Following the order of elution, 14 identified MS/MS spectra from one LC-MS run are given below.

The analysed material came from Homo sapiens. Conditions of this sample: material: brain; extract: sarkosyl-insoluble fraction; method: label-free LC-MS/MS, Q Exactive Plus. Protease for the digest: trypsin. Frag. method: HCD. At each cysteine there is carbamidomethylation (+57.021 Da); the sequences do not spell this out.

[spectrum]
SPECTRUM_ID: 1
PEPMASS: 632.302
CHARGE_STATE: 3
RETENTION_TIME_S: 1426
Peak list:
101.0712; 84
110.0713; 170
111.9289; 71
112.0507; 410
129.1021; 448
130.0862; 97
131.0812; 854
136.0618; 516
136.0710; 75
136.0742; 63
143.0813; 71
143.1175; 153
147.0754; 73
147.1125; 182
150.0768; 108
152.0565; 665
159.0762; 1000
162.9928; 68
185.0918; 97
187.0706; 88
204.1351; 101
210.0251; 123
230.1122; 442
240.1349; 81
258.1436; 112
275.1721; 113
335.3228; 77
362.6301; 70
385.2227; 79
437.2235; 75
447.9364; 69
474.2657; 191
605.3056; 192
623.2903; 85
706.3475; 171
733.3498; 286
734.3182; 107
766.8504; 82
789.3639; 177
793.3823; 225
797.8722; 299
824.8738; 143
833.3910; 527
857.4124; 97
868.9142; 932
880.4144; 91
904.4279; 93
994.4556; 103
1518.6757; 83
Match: SAAAEERSVNSSTMAQQK, 0.99
Modifications: none; Monoisotopic mass: 1893.8851 Da; Species: Homo sapiens; Order not fixed by the main ion series: E6-V9, A15-Q16
Labelled peaks:
147.1125,y(1)
275.1721,y(2)
474.2657,y(4)
605.3056,y(5)
706.3475,y(6)
793.3823,y(7)
880.4144,y(8)
994.4556,y(9)
733.3498,y(13)(2+)
797.8722,y(14)(2+)
833.3910,y(15)(2+)
868.9142,y(16)(2+)
904.4279,y(17)(2+)
159.0762,b(2)
230.1122,b(3)
129.1021,y(1)-H2O
130.0862,y(1)-NH3
258.1436,y(2)-NH3
789.3639,y(14)-NH3(2+)
824.8738,y(15)-NH3(2+)
131.0812,a(2)
143.0813,int AA
101.0712,imm(Q)

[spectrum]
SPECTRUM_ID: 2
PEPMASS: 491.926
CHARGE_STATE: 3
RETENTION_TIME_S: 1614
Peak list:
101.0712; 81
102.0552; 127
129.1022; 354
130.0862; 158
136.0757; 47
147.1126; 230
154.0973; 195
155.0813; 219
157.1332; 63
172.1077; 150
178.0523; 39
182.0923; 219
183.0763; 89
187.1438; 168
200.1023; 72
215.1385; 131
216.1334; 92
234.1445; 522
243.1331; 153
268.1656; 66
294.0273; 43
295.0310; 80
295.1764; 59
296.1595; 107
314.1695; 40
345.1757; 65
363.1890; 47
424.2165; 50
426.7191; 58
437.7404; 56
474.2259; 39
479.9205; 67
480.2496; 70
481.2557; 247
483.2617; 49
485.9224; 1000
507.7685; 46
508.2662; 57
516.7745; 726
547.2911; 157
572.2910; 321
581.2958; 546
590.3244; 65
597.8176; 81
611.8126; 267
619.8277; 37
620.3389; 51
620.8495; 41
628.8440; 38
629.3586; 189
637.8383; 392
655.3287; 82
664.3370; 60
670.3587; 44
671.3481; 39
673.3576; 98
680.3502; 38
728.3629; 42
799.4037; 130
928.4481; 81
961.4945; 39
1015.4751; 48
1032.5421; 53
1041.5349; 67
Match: QALEASNRIQESK, 0.99
Modifications: none; Monoisotopic mass: 1472.7583 Da; Species: Homo sapiens; Order not fixed by the main ion series: N7-Q10
Labelled peaks:
147.1126,y(1)
234.1445,y(2)
363.1890,y(3)
437.7404,y(7)(2+)
481.2557,y(8)(2+)
1032.5421,y(9)
516.7745,y(9)(2+)
581.2958,y(10)(2+)
637.8383,y(11)(2+)
673.3576,y(12)(2+)
200.1023,b(2)
664.3370,b(12)(2+)
129.1022,y(1)-H2O
130.0862,y(1)-NH3
216.1334,y(2)-H2O
345.1757,y(3)-H2O
507.7685,y(9)-H2O(2+)
508.2662,y(9)-NH3(2+)
572.2910,y(10)-H2O(2+)
182.0923,b(2)-H2O
183.0763,b(2)-NH3
295.1764,b(3)-H2O
296.1595,b(3)-NH3
424.2165,b(4)-H2O
426.7191,b(8)-H2O(2+)
483.2617,b(9)-H2O(2+)
547.2911,b(10)-H2O(2+)
611.8126,b(11)-H2O(2+)
655.3287,b(12)-H2O(2+)
101.0712,a(1)
172.1077,a(2)
485.9224,prec-H2O(3+)
215.1385,int LE-CO
243.1331,int LE
314.1695,int ALE
102.0552,imm(E)

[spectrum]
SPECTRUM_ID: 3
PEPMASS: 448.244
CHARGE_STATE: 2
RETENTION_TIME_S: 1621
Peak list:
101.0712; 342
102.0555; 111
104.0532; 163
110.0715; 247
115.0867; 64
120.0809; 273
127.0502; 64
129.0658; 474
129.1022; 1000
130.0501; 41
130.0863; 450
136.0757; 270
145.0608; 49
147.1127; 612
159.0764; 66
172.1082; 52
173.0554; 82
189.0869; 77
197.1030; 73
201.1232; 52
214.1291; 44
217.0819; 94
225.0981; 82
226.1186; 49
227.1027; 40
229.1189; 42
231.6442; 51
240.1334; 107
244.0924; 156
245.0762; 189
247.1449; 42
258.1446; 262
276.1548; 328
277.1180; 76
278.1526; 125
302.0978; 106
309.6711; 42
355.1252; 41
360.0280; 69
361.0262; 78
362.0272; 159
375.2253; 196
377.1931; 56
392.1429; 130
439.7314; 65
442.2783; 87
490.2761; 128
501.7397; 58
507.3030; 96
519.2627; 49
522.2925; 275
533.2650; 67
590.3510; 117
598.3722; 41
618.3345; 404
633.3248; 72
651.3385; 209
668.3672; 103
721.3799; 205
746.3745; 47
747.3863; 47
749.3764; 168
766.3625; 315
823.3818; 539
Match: GRYLQMK, 0.98
Modifications: none; Monoisotopic mass: 894.4746 Da; Species: Homo sapiens; Order not fixed by the main ion series: G1-R2
Labelled peaks:
147.1127,y(1)
278.1526,y(2)
214.1291,b(2)
377.1931,b(3)
490.2761,b(4)
618.3345,b(5)
309.6711,b(5)(2+)
749.3764,b(6)
129.1022,y(1)-H2O
130.0863,y(1)-NH3
197.1030,b(2)-NH3
721.3799,a(6)
439.7314,prec-NH3(2+)
101.0712,imm(Q)
104.0532,imm(M)
136.0757,imm(Y)
Another precursor seems to contribute: AGDEFVEK, 2+, precursor 447.71. Ions: b(2) 129.0658, b(3) 244.0924, y(2) 276.1548, y(3) 375.2253, y(4) 522.2925, y(5) 651.3385, y(6) 766.3625, y(7) 823.3818

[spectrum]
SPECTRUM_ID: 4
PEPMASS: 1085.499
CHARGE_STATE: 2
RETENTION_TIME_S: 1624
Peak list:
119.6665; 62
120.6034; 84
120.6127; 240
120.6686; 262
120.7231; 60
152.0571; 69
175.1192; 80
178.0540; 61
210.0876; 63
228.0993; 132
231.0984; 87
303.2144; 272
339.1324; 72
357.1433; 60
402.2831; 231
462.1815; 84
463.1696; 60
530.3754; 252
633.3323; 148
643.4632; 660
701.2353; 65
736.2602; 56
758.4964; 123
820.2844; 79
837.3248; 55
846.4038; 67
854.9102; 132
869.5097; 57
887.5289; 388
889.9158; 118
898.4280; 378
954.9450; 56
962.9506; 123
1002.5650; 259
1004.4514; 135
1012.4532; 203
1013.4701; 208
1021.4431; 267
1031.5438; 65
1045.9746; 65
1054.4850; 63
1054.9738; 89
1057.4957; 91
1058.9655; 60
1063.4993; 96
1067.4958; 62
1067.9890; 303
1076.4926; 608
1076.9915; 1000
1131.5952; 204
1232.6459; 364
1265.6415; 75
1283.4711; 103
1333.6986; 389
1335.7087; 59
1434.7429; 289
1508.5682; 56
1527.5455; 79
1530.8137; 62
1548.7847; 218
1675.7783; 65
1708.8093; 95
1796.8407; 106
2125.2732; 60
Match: GSTESCNTTTEDEDLKVRK, 0.99
Modifications: only the fixed ones; Monoisotopic mass: 2168.9856 Da; Species: Homo sapiens; Order not fixed by the main ion series: G1-S2
Labelled peaks:
303.2144,y(2)
402.2831,y(3)
530.3754,y(4)
643.4632,y(5)
758.4964,y(6)
887.5289,y(7)
1002.5650,y(8)
1131.5952,y(9)
1232.6459,y(10)
1333.6986,y(11)
1434.7429,y(12)
1548.7847,y(13)
1708.8093,y(14)
854.9102,y(14)(2+)
898.4280,y(15)(2+)
962.9506,y(16)(2+)
1013.4701,y(17)(2+)
462.1815,b(5)
736.2602,b(7)
1283.4711,b(12)
1527.5455,b(14)
1012.4532,b(18)(2+)
869.5097,y(7)-H2O
846.4038,y(14)-NH3(2+)
889.9158,y(15)-NH3(2+)
1004.4514,y(17)-H2O(2+)
228.0993,b(3)-H2O
357.1433,b(4)-H2O
820.2844,b(8)-NH3
1076.4926,prec-H2O(2+)
1076.9915,prec-NH3(2+)
231.0984,int TE

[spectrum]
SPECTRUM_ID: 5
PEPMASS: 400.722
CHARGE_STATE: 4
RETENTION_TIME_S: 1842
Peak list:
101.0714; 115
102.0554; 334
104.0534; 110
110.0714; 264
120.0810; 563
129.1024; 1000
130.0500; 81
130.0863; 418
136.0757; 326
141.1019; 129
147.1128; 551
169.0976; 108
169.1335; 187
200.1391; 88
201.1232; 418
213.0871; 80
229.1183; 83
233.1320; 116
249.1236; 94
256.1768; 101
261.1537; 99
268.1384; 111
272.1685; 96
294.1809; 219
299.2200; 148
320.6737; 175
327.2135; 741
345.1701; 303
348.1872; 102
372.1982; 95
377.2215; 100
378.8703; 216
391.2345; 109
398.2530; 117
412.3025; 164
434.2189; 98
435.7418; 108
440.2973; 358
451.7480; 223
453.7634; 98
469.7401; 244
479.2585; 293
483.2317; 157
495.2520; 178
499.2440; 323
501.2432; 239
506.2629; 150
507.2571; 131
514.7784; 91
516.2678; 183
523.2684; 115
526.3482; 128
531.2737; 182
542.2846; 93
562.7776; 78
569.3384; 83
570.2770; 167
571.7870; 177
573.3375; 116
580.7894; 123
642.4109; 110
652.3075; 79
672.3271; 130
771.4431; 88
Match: RVALEEMENKPRK, 0.99
Modifications: none; Monoisotopic mass: 1598.8563 Da; Species: Homo sapiens; Order not fixed by the main ion series: R1-V2, E8-R12
Labelled peaks:
147.1128,y(1)
771.4431,y(6)
451.7480,y(7)(2+)
516.2678,y(8)(2+)
580.7894,y(9)(2+)
256.1768,b(2)
327.2135,b(3)
440.2973,b(4)
569.3384,b(5)
129.1024,y(1)-H2O
130.0863,y(1)-NH3
377.2215,y(6)-H2O(2+)
571.7870,y(9)-H2O(2+)
120.0810,b(2)-NH3(2+)
299.2200,a(3)
412.3025,a(4)
102.0554,imm(E)
104.0534,imm(M)

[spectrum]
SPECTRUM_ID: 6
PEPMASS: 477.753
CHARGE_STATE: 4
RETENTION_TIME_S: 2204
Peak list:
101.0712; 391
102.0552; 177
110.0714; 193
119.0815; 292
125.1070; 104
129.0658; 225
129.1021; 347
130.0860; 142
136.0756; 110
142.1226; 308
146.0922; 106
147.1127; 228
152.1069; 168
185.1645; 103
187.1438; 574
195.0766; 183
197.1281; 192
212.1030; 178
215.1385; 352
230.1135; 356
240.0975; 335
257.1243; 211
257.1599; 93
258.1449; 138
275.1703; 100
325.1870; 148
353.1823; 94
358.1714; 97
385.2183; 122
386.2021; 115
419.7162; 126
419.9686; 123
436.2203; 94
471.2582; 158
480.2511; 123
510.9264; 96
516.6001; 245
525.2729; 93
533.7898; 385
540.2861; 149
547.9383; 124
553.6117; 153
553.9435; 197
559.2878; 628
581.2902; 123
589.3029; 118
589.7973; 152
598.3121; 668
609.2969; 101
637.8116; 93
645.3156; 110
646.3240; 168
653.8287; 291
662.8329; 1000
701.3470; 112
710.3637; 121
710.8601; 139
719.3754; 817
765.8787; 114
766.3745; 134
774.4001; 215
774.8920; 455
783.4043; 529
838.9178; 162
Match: LTQQLEEERIQHQQK, 0.99
Modifications: none; Monoisotopic mass: 1906.9861 Da; Species: Homo sapiens; Order not fixed by the main ion series: L1-T2, E8-Q11, H12-Q13
Labelled peaks:
147.1127,y(1)
275.1703,y(2)
540.2861,y(4)
533.7898,y(8)(2+)
598.3121,y(9)(2+)
662.8329,y(10)(2+)
719.3754,y(11)(2+)
783.4043,y(12)(2+)
215.1385,b(2)
471.2582,b(4)
129.1021,y(1)-H2O
130.0860,y(1)-NH3
257.1599,y(2)-H2O
258.1449,y(2)-NH3
385.2183,y(3)-H2O
386.2021,y(3)-NH3
525.2729,y(8)-NH3(2+)
589.3029,y(9)-H2O(2+)
589.7973,y(9)-NH3(2+)
653.8287,y(10)-H2O(2+)
710.3637,y(11)-H2O(2+)
710.8601,y(11)-NH3(2+)
774.4001,y(12)-H2O(2+)
774.8920,y(12)-NH3(2+)
838.9178,y(13)-NH3(2+)
197.1281,b(2)-H2O
325.1870,b(3)-H2O
187.1438,a(2)
212.1030,int TQ-H2O
230.1135,int TQ
257.1243,int QQ
358.1714,int TQQ
101.0712,imm(Q)
102.0552,imm(E)
110.0714,imm(H)

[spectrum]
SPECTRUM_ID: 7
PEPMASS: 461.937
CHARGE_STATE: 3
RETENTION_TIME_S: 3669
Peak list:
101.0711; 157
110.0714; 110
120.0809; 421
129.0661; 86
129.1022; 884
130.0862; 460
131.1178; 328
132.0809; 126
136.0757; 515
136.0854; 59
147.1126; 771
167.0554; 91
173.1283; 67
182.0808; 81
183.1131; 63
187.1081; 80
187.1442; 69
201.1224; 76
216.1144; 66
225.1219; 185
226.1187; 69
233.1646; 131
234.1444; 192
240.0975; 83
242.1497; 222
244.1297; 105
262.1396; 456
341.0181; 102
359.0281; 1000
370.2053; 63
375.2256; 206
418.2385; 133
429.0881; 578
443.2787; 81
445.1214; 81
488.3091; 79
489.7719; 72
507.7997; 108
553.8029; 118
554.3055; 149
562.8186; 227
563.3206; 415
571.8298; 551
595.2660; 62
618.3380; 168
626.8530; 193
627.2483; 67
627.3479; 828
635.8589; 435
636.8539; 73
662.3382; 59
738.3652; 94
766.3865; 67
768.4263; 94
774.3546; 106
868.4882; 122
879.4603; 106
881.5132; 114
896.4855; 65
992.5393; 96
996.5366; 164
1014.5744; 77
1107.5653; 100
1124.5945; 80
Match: IQQEQRILLDK, 0.99
Modifications: none; Monoisotopic mass: 1382.7882 Da; Species: Homo sapiens; Order not fixed by the main ion series: Q5-I7
Labelled peaks:
147.1126,y(1)
262.1396,y(2)
375.2256,y(3)
488.3091,y(4)
443.2787,y(7)(2+)
507.7997,y(8)(2+)
571.8298,y(9)(2+)
635.8589,y(10)(2+)
242.1497,b(2)
370.2053,b(3)
896.4855,b(7)
129.1022,y(1)-H2O
130.0862,y(1)-NH3
244.1297,y(2)-H2O
562.8186,y(9)-H2O(2+)
563.3206,y(9)-NH3(2+)
626.8530,y(10)-H2O(2+)
627.3479,y(10)-NH3(2+)
225.1219,b(2)-NH3
766.3865,b(6)-NH3
879.4603,b(7)-NH3
101.0711,imm(Q)

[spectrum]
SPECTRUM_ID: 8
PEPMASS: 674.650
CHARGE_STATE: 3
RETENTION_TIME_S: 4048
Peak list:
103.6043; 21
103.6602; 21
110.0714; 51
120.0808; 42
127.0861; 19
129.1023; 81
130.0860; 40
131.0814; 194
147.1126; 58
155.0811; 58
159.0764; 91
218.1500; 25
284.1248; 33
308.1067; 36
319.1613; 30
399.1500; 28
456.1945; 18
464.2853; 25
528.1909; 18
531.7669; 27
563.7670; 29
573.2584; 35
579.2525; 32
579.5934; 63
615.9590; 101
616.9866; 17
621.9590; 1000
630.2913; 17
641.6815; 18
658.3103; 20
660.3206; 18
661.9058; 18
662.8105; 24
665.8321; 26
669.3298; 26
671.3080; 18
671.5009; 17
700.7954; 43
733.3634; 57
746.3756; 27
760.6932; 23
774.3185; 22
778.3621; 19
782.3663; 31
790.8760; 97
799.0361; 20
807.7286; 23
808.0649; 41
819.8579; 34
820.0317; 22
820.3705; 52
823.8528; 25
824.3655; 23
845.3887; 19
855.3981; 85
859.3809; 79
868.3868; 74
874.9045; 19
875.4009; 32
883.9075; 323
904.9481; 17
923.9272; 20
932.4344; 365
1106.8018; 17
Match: SAPGEDEECGRVRDFVAK, 0.90
Modifications: only the fixed ones; Monoisotopic mass: 2020.9273 Da; Species: Homo sapiens; Order not fixed by the main ion series: S1-A2, E7-D14, F15-V16
Labelled peaks:
147.1126,y(1)
218.1500,y(2)
464.2853,y(4)
733.3634,y(12)(2+)
790.8760,y(13)(2+)
855.3981,y(14)(2+)
883.9075,y(15)(2+)
932.4344,y(16)(2+)
621.9590,y(16)(3+)
159.0764,b(2)
129.1023,y(1)-H2O
130.0860,y(1)-NH3
782.3663,y(13)-NH3(2+)
874.9045,y(15)-H2O(2+)
875.4009,y(15)-NH3(2+)
923.9272,y(16)-NH3(2+)
131.0814,a(2)
284.1248,int PGE
399.1500,int PGED
528.1909,int PGEDE
120.0808,imm(F)

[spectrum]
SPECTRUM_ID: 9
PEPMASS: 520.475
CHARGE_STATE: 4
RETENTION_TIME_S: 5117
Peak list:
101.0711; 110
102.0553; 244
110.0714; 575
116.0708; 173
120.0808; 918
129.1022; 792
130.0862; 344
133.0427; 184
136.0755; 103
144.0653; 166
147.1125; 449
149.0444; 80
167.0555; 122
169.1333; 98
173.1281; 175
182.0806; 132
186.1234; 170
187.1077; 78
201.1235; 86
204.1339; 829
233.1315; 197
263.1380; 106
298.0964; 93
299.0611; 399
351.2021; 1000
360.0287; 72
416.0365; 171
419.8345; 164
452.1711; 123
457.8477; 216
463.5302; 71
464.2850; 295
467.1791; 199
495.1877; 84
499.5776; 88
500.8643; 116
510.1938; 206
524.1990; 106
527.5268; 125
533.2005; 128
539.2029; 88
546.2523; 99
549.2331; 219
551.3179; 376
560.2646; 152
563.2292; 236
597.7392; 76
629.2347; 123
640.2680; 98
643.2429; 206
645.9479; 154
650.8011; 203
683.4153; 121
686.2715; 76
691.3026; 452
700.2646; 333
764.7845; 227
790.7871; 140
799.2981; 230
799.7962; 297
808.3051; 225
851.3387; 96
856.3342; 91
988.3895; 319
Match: [Acetyl]-TERFDCHHCNESLFGK, 0.99
Modifications: acetylation on the N-terminus; Monoisotopic mass: 2077.8734 Da; Species: Homo sapiens; Order not fixed by the main ion series: E2-D5
Labelled peaks:
147.1125,y(1)
204.1339,y(2)
351.2021,y(3)
464.2850,y(4)
551.3179,y(5)
546.2523,y(9)(2+)
463.5302,y(11)(3+)
645.9479,y(15)(3+)
144.0653,b(1)
691.3026,b(5)
851.3387,b(6)
988.3895,b(7)
563.2292,b(8)(2+)
643.2429,b(9)(2+)
700.2646,b(10)(2+)
467.1791,b(10)(3+)
764.7845,b(11)(2+)
510.1938,b(11)(3+)
808.3051,b(12)(2+)
539.2029,b(12)(3+)
129.1022,y(1)-H2O
130.0862,y(1)-NH3
186.1234,y(2)-H2O
187.1077,y(2)-NH3
799.2981,b(12)-H2O(2+)
799.7962,b(12)-NH3(2+)
856.3342,b(13)-NH3(2+)
116.0708,a(1)
173.1281,int SL-CO
201.1235,int SL
298.0964,int CH
102.0553,imm(E)
110.0714,imm(H)
120.0808,imm(F)
133.0427,imm(C(cam))

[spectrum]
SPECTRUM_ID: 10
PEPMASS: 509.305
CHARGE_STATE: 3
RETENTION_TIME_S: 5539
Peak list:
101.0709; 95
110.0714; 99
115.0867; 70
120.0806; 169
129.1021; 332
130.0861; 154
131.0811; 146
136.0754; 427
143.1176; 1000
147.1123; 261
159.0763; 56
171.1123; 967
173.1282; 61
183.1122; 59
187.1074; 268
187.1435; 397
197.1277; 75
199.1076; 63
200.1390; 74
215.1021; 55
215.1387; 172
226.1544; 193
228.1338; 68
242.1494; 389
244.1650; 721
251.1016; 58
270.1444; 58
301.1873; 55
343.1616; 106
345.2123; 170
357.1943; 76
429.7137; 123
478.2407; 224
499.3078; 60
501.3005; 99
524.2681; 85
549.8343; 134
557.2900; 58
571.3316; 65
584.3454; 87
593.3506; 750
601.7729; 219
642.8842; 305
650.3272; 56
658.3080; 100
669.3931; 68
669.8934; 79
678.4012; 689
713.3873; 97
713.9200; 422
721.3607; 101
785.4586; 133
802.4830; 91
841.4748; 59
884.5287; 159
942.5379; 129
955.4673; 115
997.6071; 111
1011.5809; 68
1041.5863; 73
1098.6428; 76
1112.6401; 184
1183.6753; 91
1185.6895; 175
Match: VAAVSTIVNRGITPK, 0.99
Modifications: none; Monoisotopic mass: 1524.8988 Da; Species: Homo sapiens; Order not fixed by the main ion series: N9-I12
Labelled peaks:
147.1123,y(1)
244.1650,y(2)
345.2123,y(3)
785.4586,y(7)
884.5287,y(8)
997.6071,y(9)
499.3078,y(9)(2+)
549.8343,y(10)(2+)
1185.6895,y(11)
593.3506,y(11)(2+)
642.8842,y(12)(2+)
678.4012,y(13)(2+)
713.9200,y(14)(2+)
171.1123,b(2)
242.1494,b(3)
129.1021,y(1)-H2O
130.0861,y(1)-NH3
226.1544,y(2)-H2O
584.3454,y(11)-H2O(2+)
669.3931,y(13)-H2O(2+)
669.8934,y(13)-NH3(2+)
143.1176,a(2)
187.1074,int VS
187.1435,int TI-CO
197.1277,int TI-H2O
199.1076,int TP
215.1387,int TI

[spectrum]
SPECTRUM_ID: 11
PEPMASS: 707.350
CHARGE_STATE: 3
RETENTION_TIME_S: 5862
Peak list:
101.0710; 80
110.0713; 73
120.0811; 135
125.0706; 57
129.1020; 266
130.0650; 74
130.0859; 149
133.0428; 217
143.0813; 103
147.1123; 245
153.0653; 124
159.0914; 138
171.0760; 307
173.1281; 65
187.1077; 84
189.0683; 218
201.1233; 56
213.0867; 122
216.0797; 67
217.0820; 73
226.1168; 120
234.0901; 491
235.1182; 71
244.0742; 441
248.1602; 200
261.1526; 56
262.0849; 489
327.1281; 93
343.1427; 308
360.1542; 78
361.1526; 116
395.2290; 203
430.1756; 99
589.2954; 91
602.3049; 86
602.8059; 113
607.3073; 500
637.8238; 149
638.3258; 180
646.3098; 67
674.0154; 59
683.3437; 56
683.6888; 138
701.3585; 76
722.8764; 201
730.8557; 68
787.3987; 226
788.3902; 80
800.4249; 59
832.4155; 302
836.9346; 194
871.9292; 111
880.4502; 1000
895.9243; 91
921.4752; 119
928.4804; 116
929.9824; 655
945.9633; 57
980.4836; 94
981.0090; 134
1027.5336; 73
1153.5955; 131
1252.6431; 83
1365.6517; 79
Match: CTVSVETRLNQPQPDFTK, 0.99
Modifications: only the fixed ones; Monoisotopic mass: 2119.0368 Da; Species: Homo sapiens; Order not fixed by the main ion series: C1-T2, T7-Q11, P12-Q13, P14-D15
Labelled peaks:
147.1123,y(1)
248.1602,y(2)
395.2290,y(3)
607.3073,y(5)
832.4155,y(7)
722.8764,y(12)(2+)
787.3987,y(13)(2+)
836.9346,y(14)(2+)
880.4502,y(15)(2+)
929.9824,y(16)(2+)
262.0849,b(2)
361.1526,b(3)
129.1020,y(1)-H2O
130.0859,y(1)-NH3
589.2954,y(5)-H2O
871.9292,y(15)-NH3(2+)
921.4752,y(16)-NH3(2+)
244.0742,b(2)-H2O
343.1427,b(3)-H2O
430.1756,b(4)-H2O
133.0428,a(1)
234.0901,a(2)
173.1281,int TV-CO
187.1077,int VS
201.1233,int TV
213.0867,int PD
226.1168,int QP
360.1542,int PDF
101.0710,imm(Q)
120.0811,imm(F)

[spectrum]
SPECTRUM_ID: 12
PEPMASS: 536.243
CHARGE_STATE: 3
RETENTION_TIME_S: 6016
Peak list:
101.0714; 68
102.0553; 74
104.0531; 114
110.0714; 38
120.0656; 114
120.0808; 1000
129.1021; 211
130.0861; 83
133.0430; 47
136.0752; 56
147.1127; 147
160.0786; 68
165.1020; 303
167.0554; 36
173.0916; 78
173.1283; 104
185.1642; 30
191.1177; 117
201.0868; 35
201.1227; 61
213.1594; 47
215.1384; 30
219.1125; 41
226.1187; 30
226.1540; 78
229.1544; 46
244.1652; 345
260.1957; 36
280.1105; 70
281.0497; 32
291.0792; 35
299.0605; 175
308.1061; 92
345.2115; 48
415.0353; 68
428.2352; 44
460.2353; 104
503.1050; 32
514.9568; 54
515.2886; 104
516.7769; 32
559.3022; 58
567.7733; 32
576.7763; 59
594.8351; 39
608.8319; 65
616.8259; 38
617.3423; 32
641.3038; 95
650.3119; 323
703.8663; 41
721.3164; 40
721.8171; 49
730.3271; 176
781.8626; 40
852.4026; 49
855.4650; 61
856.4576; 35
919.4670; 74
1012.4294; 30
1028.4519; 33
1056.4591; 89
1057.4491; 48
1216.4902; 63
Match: FCFSNRMSTMTPK, 0.99
Modifications: only the fixed ones; Monoisotopic mass: 1605.7102 Da; Species: Homo sapiens; Order not fixed by the main ion series: S4-M10
Labelled peaks:
147.1127,y(1)
244.1652,y(2)
345.2115,y(3)
576.7763,y(10)(2+)
650.3119,y(11)(2+)
730.3271,y(12)(2+)
308.1061,b(2)
129.1021,y(1)-H2O
130.0861,y(1)-NH3
226.1540,y(2)-H2O
567.7733,y(10)-H2O(2+)
641.3038,y(11)-H2O(2+)
721.3164,y(12)-H2O(2+)
280.1105,a(2)
104.0531,imm(M)
120.0808,imm(F)
133.0430,imm(C(cam))
721.8171,y(12)-H2O(2+) iso1

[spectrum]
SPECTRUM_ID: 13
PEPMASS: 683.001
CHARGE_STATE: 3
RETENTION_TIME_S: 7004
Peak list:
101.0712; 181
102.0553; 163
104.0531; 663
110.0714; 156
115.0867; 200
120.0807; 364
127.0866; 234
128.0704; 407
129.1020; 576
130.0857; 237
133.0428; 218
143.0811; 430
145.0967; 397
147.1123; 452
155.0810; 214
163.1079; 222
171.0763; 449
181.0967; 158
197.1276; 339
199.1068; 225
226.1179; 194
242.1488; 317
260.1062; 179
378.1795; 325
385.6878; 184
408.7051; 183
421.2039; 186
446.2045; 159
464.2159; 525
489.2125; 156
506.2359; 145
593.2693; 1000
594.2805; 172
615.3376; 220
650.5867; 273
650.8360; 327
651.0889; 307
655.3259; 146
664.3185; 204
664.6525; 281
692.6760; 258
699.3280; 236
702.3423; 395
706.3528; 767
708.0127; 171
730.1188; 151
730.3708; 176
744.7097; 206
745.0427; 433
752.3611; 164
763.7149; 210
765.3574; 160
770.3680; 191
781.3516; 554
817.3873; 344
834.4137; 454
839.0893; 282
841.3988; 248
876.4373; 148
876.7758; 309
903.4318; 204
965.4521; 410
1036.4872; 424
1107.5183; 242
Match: AAVPTVSDQAAAMQLSQCAK, 0.99
Modifications: only the fixed ones; Monoisotopic mass: 2045.9874 Da; Species: Homo sapiens; Order not fixed by the main ion series: P4-A10, C18-A19
Labelled peaks:
147.1123,y(1)
378.1795,y(3)
506.2359,y(4)
593.2693,y(5)
706.3528,y(6)
834.4137,y(7)
965.4521,y(8)
1036.4872,y(9)
1107.5183,y(10)
903.4318,y(17)(2+)
143.0811,b(2)
242.1488,b(3)
129.1020,y(1)-H2O
130.0857,y(1)-NH3
489.2125,y(4)-NH3
817.3873,y(7)-NH3
408.7051,y(7)-H2O(2+)
115.0867,a(2)
101.0712,imm(Q)
104.0531,imm(M)
133.0428,imm(C(cam))

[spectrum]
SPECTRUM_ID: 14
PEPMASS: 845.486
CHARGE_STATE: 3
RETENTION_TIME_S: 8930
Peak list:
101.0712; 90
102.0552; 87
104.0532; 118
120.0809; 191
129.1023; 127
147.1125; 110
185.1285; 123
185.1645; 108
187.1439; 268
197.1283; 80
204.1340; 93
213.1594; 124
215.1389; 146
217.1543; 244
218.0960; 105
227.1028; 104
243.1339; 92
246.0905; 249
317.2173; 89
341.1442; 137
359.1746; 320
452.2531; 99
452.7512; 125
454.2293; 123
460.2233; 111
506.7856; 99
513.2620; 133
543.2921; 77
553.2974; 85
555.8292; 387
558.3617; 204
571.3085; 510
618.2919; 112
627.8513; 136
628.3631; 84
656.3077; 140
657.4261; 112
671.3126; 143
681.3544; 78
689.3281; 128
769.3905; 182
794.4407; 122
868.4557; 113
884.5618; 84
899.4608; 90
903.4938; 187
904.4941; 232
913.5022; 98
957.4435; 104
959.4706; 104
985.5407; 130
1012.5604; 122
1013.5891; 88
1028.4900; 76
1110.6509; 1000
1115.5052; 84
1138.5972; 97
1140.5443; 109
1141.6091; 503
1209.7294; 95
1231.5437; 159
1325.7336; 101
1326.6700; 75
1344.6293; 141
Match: LAAESAKELVEIAVPENLVGAILGK, 0.99
Modifications: none; Monoisotopic mass: 2533.4367 Da; Species: Homo sapiens; Order not fixed by the main ion series: L1-A2, A3-L9, N17-L18, G20-I22
Labelled peaks:
147.1125,y(1)
204.1340,y(2)
317.2173,y(3)
558.3617,y(6)
657.4261,y(7)
884.5618,y(9)
1013.5891,y(10)
1110.6509,y(11)
555.8292,y(11)(2+)
1209.7294,y(12)
185.1285,b(2)
913.5022,b(9)
1012.5604,b(10)
506.7856,b(10)(2+)
1141.6091,b(11)
571.3085,b(11)(2+)
627.8513,b(12)(2+)
1325.7336,b(13)
129.1023,y(1)-H2O
454.2293,b(5)-H2O
185.1645,int LV-CO
197.1283,int VP
213.1594,int LV
215.1389,int EL-CO
227.1028,int PE
243.1339,int EL
341.1442,int PEN
553.2974,int PENLV
102.0552,imm(E)